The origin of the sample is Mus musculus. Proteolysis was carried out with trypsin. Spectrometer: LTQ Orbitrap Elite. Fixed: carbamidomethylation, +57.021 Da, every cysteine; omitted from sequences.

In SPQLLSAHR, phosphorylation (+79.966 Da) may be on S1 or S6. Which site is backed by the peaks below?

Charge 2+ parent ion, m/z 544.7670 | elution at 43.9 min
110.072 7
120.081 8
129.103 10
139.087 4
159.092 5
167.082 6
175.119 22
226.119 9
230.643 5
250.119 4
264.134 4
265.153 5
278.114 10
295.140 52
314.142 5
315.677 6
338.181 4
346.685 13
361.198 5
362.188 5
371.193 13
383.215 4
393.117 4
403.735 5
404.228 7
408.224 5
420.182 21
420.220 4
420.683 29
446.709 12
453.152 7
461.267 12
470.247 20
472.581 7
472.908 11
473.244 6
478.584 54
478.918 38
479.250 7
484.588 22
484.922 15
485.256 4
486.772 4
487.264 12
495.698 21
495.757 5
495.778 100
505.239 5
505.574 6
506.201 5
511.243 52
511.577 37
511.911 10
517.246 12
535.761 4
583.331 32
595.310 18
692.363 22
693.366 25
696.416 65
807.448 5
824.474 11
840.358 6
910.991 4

S1 carries the modification: S[Phospho]PQLLSAHR. There is a fit between y4 at 470.247, y5 at 583.331 and y6 at 696.416 and S1, and none between y4 at 470.247, y5 at 583.331 and y6 at 696.416 and S6.

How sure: 99%
Annotation: imm. H 110.07; b2-H3PO4 167.08; y1 175.12; b3-H3PO4 295.14; y3 383.22; b3 393.12; y7-H2O^2 403.74; y7-NH3^2 404.23; b4-H3PO4 408.22; y8^2 461.27; y4 470.25; precursor-H3PO4^2 495.78; b4 506.20; precursor-H2O^2 535.76; y5 583.33; y6 696.42; y7-NH3 807.45; y7 824.47